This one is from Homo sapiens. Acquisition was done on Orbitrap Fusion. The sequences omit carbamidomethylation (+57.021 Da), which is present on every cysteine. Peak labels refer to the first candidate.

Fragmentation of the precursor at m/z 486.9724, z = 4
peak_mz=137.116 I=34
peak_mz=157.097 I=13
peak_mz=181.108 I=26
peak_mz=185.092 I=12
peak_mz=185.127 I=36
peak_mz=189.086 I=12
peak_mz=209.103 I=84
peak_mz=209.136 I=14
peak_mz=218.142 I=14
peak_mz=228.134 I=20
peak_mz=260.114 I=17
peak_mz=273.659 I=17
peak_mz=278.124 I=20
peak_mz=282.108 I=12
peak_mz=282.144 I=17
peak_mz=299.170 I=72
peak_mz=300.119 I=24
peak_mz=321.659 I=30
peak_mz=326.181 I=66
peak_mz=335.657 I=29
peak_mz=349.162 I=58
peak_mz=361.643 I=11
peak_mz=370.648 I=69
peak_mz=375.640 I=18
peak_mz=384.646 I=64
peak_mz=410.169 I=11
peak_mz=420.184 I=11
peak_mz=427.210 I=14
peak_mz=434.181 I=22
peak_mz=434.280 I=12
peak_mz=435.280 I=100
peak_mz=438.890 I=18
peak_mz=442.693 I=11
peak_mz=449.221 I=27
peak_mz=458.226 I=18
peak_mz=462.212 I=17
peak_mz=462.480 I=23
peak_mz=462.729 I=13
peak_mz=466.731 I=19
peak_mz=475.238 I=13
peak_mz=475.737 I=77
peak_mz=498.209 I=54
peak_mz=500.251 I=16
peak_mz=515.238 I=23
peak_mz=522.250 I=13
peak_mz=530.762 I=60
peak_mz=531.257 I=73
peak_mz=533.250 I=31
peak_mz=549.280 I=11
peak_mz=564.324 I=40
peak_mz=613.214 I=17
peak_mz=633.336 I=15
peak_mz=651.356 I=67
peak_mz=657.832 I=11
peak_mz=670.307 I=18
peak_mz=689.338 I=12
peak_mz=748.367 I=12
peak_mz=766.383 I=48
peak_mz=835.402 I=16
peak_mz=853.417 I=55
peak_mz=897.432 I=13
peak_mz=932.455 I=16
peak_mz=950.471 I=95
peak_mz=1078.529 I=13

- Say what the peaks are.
  185.127 → y(1)+ +R(+10)
299.170 → y(2)+ +N
435.280 → y(3)+ +K(+8)
218.142 → y(3)++
564.324 → y(4)+ +E
651.356 → y(5)+ +S
326.181 → y(5)++
766.383 → y(6)+ +D
853.417 → y(7)+ +S
427.210 → y(7)++
950.471 → y(8)+ +P
475.737 → y(8)++
1078.529 → y(9)+ +Q
657.832 → y(11)++ +HV
438.890 → y(11)+++
500.251 → y(13)+++ +PS
209.103 → b(2)+ +HA
384.646 → b(7)++
434.181 → b(8)++ +V
498.209 → b(9)++ +Q
282.144 → y(2)-NH3+
273.659 → y(4)-H2O++
748.367 → y(6)-H2O+
835.402 → y(7)-H2O+
932.455 → y(8)-H2O+
466.731 → y(8)-H2O++
530.762 → y(9)-H2O++
531.257 → y(9)-NH3++
278.124 → b(3)-H3PO4+
349.162 → b(4)-H3PO4+
533.250 → b(6)-H3PO4+
613.214 → b(6)-H2O+
670.307 → b(7)-H3PO4+
335.657 → b(7)-H3PO4++
375.640 → b(7)-H2O++
897.432 → b(9)-H3PO4+
449.221 → b(9)-H3PO4++
181.108 → a(2)+
462.480 → parent-H3PO4++++
157.097 → int PS-CO
185.092 → int PS
228.134 → int VQ
282.108 → int PSD-H2O
300.119 → int PSD
549.280 → int PSHVQ
462.729 → parent-H3PO4++++ iso1

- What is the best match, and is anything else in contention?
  {"HAS(ph)APSHVQPSDSEK(+8)NR(+10)": "90%", "HASAPS(ph)HVQPSDSEK(+8)NR(+10)": "10%"}

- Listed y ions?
  y1, y2, y3, y4, y5, y6, y7, y8, y9, y11 and y13.

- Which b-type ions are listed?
  b2, b7, b8 and b9.

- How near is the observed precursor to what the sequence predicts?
  Theory gives m/z 486.9724; the error is then 0.0 ppm.

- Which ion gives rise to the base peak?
  The peak at m/z 435.280 is assigned to y(3)+, which represents the last 3 residues (KNR), charge 1+.